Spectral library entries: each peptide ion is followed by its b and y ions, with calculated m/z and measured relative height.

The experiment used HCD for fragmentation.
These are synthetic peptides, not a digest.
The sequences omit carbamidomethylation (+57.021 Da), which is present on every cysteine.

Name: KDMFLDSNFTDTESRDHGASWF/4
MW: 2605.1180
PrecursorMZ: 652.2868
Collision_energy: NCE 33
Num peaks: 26
166.09 999 y1
244.13 250 b2
352.17 160 y2
375.17 200 b3
375.68 10 b6++
419.19 20 b7++
439.20 40 y3
510.23 20 y4
522.24 609 b4
531.74 30 y9++
596.26 20 y10++
600.27 30 b10++
635.32 290 b5
646.79 100 y11++
699.64 30 b18+++
704.30 300 y12++
723.32 40 b19+++
750.35 260 b6
754.82 400 y13++
828.36 180 y14++
837.38 80 b7
885.38 50 y15++
951.42 140 b8
986.41 30 y17++
1062.48 50 y9
1292.57 20 y11

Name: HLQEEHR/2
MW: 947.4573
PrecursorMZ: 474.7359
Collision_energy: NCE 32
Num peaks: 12
175.12 330 y1
251.15 609 b2
312.18 320 y2
379.21 10 b3
406.21 40 y6++
441.22 90 y3
508.25 40 b4
570.26 190 y4
637.29 110 b5
698.32 999 y5
774.35 30 b6
811.41 659 y6

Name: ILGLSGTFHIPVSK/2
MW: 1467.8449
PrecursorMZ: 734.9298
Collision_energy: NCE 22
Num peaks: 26
147.11 60 y1
227.18 210 b2
234.14 140 y2
284.20 260 b3
397.28 120 b4
430.27 999 y4
484.31 70 b5
536.79 100 y10++
543.35 110 y5
593.33 70 y11++
621.85 969 y12++
661.88 30 b13++
678.39 310 y13++
680.41 100 y6
789.45 30 b8
827.48 90 y7
926.51 140 b9
928.53 60 y8
985.55 310 y9
1039.59 859 b10
1072.58 569 y10
1136.65 20 b11
1185.66 30 y11
1235.71 110 b12
1242.68 350 y12
1322.75 40 b13

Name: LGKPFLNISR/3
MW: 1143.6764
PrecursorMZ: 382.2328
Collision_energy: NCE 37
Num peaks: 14
171.11 73 b2
175.12 816 y1
262.15 938 y2
299.21 73 b3
375.24 548 y3
396.26 12 b4
423.75 85 y7++
489.28 999 y4
543.33 195 b5
602.36 840 y5
656.41 49 b6
749.43 792 y6
770.46 24 b7
846.48 901 y7